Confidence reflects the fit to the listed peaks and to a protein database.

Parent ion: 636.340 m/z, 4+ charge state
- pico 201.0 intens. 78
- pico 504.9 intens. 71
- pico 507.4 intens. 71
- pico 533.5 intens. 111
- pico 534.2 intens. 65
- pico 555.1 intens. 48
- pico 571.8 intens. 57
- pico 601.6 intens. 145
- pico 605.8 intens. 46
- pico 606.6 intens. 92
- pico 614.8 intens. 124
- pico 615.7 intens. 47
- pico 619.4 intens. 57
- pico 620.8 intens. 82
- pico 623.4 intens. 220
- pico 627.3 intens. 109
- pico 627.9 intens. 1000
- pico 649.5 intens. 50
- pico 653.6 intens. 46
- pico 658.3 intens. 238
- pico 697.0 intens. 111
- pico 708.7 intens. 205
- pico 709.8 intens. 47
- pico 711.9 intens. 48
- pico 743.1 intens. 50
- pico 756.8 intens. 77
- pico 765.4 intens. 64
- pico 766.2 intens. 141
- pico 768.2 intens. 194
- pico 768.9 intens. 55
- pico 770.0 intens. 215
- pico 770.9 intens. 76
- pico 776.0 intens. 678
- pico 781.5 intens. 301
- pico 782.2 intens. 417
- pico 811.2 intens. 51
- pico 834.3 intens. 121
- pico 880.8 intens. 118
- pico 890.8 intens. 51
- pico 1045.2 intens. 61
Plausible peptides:
1. SIVHPSYNS[+27.9949]NTLNNDIMLIKLK (confidence 15%)
2. SIVHPS[+27.9949]YNSNTLNNDIMLIKLK (confidence 15%)
3. S[+27.9949]IVHPSYNSNTLNNDIMLIKLK (confidence 5%)
Observed mass: 2541.331 Da
Fragment annotation (best match):
- pico 201.0 intens. 78 b2
- pico 504.9 intens. 71 ?
- pico 507.4 intens. 71 b9++
- pico 533.5 intens. 111 ?
- pico 534.2 intens. 65 b5
- pico 555.1 intens. 48 ?
- pico 571.8 intens. 57 ?
- pico 601.6 intens. 145 y10++
- pico 605.8 intens. 46 b11-H2O++
- pico 606.6 intens. 92 ?
- pico 614.8 intens. 124 b11++
- pico 615.7 intens. 47 ?
- pico 619.4 intens. 57 ?
- pico 620.8 intens. 82 ?
- pico 623.4 intens. 220 ?
- pico 627.3 intens. 109 ?
- pico 627.9 intens. 1000 ?
- pico 649.5 intens. 50 ?
- pico 653.6 intens. 46 ?
- pico 658.3 intens. 238 y11++
- pico 697.0 intens. 111 ?
- pico 708.7 intens. 205 y12++
- pico 709.8 intens. 47 ?
- pico 711.9 intens. 48 ?
- pico 743.1 intens. 50 ?
- pico 756.8 intens. 77 ?
- pico 765.4 intens. 64 y13++
- pico 766.2 intens. 141 b7-H2O
- pico 768.2 intens. 194 ?
- pico 768.9 intens. 55 ?
- pico 770.0 intens. 215 ?
- pico 770.9 intens. 76 ?
- pico 776.0 intens. 678 ?
- pico 781.5 intens. 301 y20+++
- pico 782.2 intens. 417 ?
- pico 811.2 intens. 51 ?
- pico 834.3 intens. 121 b15-NH3++ or b15-H2O++
- pico 880.8 intens. 118 ?
- pico 890.8 intens. 51 ?
- pico 1045.2 intens. 61 ?

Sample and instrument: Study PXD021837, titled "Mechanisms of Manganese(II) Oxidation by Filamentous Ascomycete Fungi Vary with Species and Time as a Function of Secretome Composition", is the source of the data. Protease used: trypsin. The mass spectrometer was LTQ Orbitrap. Fragments were measured at unit resolution, so match them within 0.5 m/z.